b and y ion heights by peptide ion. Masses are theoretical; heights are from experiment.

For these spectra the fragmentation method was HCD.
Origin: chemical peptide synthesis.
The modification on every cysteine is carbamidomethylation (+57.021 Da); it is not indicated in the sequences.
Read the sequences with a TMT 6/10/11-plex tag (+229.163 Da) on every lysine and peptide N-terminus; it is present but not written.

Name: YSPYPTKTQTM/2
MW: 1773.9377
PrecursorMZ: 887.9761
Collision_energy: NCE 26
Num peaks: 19
150.058 10 y1
251.106 10 y2
393.234 849 b1
480.266 999 b2
518.289 30 y7(2+)
577.318 20 b3
599.821 20 y8(2+)
648.374 330 b7(2+)
691.863 120 y10(2+)
698.897 180 b8(2+)
740.382 370 b4
762.927 519 b9(2+)
813.451 500 b10(2+)
837.470 70 y5
938.518 40 y6
1035.571 300 y7
1198.634 20 y8
1295.687 190 y9
1382.719 110 y10

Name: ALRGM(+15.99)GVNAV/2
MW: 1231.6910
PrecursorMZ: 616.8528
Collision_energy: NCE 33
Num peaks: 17
118.086 110 y1
189.123 329 y2
301.207 205 b1
303.166 192 y3
387.728 110 b5(2+)
402.235 41 y4
414.291 68 b2
416.239 68 b6(2+)
465.773 178 b7(2+)
522.795 958 b8(2+)
558.313 999 b9(2+)
570.393 178 b3
627.414 41 b4
663.313 27 y7
930.539 82 b7
932.498 55 y9
1044.582 68 b8

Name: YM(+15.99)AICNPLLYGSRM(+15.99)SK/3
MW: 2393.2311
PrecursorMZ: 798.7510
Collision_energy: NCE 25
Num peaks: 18
376.276 300 y1
393.234 230 b1
463.308 80 y2
540.269 90 b2
610.343 90 y3
611.306 90 b3
698.895 80 y10(2+)
724.390 160 b4
755.916 90 y11(2+)
766.444 999 y4
835.931 180 y12(2+)
884.421 80 b5
892.473 140 y13(2+)
910.498 70 y6
927.992 150 y14(2+)
998.464 220 b6
1001.510 160 y15(2+)
1073.561 70 y7

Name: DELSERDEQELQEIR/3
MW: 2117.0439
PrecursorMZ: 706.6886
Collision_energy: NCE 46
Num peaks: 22
175.119 999 y1
288.203 799 y2
345.197 410 b1
417.246 80 y3
474.240 619 b2
480.253 60 b6(2+)
537.767 150 b7(2+)
545.304 120 y4
587.324 330 b3
602.288 170 b8(2+)
658.388 190 y5
666.317 200 b9(2+)
674.356 270 b4
730.839 330 b10(2+)
787.431 110 y6
803.398 160 b5
851.410 50 b12(2+)
887.434 20 y14(2+)
915.489 110 y7
1044.532 90 y8
1159.559 80 y9
1460.670 20 b10

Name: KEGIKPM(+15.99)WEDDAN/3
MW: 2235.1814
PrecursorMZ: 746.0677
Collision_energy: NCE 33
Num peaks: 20
133.061 225 y1
204.098 42 y2
294.218 42 b1(2+)
319.125 14 y3
358.739 183 b2(2+)
387.250 56 b3(2+)
443.792 98 b4(2+)
587.428 70 b1
622.421 999 b5(2+)
670.947 28 b6(2+)
716.471 28 b2
744.465 70 b7(2+)
773.492 28 b3
837.504 28 b8(2+)
886.576 70 b4
902.026 28 b9(2+)
959.539 28 b10(2+)
993.362 42 y8
1017.053 113 b11(2+)
1052.571 28 b12(2+)

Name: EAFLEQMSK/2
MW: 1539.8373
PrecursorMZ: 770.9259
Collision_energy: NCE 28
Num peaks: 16
359.213 999 b1
376.276 519 y1
430.250 799 b2
463.308 689 y2
577.318 809 b3
594.348 519 y3
690.402 679 b4
722.407 829 y4
819.445 749 b5
851.449 669 y5
947.504 380 b6
964.534 430 y6
1078.544 230 b7
1111.602 340 y7
1165.576 100 b8
1182.639 370 y8

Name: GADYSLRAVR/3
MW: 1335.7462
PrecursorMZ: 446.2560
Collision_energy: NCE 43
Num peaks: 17
175.119 519 y1
251.166 10 y4(2+)
274.187 70 y2
287.192 100 b1
307.708 30 y5(2+)
345.224 220 y3
351.224 30 y6(2+)
358.229 210 b2
432.756 260 y7(2+)
473.256 999 b3
490.270 20 y8(2+)
496.772 60 b7(2+)
501.326 10 y4
532.290 20 b8(2+)
636.319 130 b4
723.351 70 b5
836.435 10 b6

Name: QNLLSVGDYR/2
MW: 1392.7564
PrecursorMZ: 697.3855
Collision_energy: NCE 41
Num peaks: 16
175.119 250 y1
338.182 999 y2
358.229 150 b1
472.272 290 b2
510.231 10 y4
585.356 210 b3
609.299 10 y5
696.331 30 y6
698.440 110 b4
785.472 100 b5
809.415 40 y7
884.540 20 b6
922.499 20 y8
941.562 10 b7
1036.542 30 y9
1056.589 50 b8

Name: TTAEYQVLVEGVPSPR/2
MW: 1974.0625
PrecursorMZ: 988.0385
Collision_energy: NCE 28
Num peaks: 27
175.119 70 y1
272.172 100 y2
331.218 430 b1
432.266 320 b2
456.257 729 y4
503.303 320 b3
555.325 60 y5
612.346 999 y6
632.345 639 b4
741.389 320 y7
795.409 290 b5
840.457 330 y8
923.467 450 b6
953.541 460 y9
1022.536 460 b7
1052.610 270 y10
1135.620 330 b8
1180.668 250 y11
1234.688 300 b9
1343.732 430 y12
1363.731 500 b10
1420.752 150 b11
1472.774 190 y13
1519.821 350 b12
1543.812 160 y14
1616.873 60 b13
1644.859 170 y15